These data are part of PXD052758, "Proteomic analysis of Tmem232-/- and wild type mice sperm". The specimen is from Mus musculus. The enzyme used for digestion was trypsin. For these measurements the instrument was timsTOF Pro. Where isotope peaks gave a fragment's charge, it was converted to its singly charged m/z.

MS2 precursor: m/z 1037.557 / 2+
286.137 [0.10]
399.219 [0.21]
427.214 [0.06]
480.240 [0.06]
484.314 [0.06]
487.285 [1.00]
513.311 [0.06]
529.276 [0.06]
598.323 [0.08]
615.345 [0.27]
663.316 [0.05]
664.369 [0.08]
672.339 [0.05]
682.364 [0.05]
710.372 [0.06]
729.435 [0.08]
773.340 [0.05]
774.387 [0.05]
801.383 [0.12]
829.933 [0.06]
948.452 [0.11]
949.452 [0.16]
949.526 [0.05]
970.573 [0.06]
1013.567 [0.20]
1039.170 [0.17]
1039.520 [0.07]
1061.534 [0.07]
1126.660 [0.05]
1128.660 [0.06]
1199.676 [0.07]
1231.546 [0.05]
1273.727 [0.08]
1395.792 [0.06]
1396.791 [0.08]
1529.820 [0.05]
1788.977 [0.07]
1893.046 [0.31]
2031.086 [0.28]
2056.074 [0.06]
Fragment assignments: y5 (487.285); y6 (615.345); y9 (1013.567); y10 (1126.660); y11 (1273.727); y15 (1788.977); b3 (286.137); b4 (399.219); b6 (672.339); b7 (801.383); b8 (948.452); b9 (1061.534); y6-NH3 (598.323); y14-NH3(2+) (829.933)
Proposed sequence: DGIILC[Carbamidomethyl]EFINK[Carbamyl]LQPGSVK (possible)
Precursor neutral mass: 2073.099 Da